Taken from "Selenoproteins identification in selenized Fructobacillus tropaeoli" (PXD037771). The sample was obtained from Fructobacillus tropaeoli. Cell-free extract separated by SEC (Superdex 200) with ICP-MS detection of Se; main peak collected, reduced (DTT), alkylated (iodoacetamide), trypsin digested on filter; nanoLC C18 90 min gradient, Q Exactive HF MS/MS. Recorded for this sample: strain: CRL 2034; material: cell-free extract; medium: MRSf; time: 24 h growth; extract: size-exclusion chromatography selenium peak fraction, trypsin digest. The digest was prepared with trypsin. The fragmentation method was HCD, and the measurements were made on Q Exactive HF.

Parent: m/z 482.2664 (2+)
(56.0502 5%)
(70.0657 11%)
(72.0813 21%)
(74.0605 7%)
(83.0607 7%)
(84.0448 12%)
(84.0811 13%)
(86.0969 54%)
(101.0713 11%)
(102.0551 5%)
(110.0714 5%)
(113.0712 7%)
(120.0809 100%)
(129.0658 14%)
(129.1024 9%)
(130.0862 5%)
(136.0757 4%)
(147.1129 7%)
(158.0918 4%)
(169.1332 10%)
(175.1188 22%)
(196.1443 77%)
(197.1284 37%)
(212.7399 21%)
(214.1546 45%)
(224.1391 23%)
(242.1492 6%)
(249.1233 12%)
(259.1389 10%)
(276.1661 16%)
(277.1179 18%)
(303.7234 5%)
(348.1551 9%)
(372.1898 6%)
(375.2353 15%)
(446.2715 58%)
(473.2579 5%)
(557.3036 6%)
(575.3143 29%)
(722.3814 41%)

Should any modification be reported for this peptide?
Negative.

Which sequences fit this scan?
QIFEAVTR (confidence 99%)

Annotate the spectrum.
72.0813 (imm V), 74.0605 (imm T), 84.0448 (imm E-H2O), 86.0969 (imm L/I), 101.0713 (a1), 102.0551 (imm E), 120.0809 (imm F), 158.0918 (y1-NH3), 175.1188 (y1), 214.1546 (a2), 224.1391 (b2-H2O), 242.1492 (b2), 249.1233 (int. FE-CO), 259.1389 (y2-NH3), 276.1661 (y2), 277.1179 (int. FE), 348.1551 (int. FEA), 372.1898 (b3-NH3), 375.2353 (y3), 446.2715 (y4), 473.2579 (precursor-H2O++), 557.3036 (y5-H2O), 575.3143 (y5), 722.3814 (y6)